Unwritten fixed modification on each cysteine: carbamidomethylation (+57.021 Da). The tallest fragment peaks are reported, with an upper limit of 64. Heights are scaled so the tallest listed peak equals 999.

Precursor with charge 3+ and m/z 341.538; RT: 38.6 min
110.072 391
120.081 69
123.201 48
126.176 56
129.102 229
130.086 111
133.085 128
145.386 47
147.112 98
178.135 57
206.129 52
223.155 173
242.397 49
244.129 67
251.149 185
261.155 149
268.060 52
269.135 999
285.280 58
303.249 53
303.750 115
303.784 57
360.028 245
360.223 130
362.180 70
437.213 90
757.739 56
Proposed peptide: HLEGLIVNK
Confidence in the match: almost certain
Alternatives: none close
Molecular formula: C46H79N13O13
Calculated mass: 1021.5920 Da
Cleavages seen: 5 of 8
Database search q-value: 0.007
Protein match: transketolase (Tkt, Q9VHN7)
Location: 274-282
Precursor neutral mass: 1021.592 Da
Matched peaks:
110.072 → immonium H
129.102 → y1-H2O
130.086 → y1-NH3
147.112 → y1
223.155 → a2
244.129 → y2-NH3
251.149 → b2
261.155 → y2
360.223 → y3
362.180 → b3-H2O
437.213 → b4

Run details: The sample was sourced from Drosophila melanogaster. Experimental condition: extract: affinity pull-down. The digest was prepared with trypsin. Fragmentation: HCD; instrument: Q Exactive.